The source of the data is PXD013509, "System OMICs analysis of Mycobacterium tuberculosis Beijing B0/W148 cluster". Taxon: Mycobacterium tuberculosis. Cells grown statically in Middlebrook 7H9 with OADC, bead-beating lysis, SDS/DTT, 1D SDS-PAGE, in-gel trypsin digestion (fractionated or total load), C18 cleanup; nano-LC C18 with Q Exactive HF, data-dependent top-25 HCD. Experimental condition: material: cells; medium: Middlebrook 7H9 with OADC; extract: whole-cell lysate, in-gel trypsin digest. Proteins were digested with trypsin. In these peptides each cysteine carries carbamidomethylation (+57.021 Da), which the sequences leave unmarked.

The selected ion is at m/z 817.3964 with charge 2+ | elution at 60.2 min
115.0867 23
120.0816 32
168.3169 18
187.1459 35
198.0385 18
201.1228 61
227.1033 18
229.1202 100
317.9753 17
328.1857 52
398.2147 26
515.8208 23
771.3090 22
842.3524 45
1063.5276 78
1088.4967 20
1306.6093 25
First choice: DLVFAFVADEEHGGK
P(correct): 90%
Mods: none
Mass error: -0.1 ppm
Matched intensity: 59%
Neutral mass: 1632.778 Da
Residues the ladder does not order: D1-L2, F4-A5, F6-V7, A8-E11, H12-K15
Matched peaks:
m/z 229.12: b2
m/z 201.12: a2
m/z 328.19: b3
m/z 842.35: y8
m/z 120.08: immonium F
m/z 398.21: y4
m/z 1306.61: y12
m/z 1088.50: y10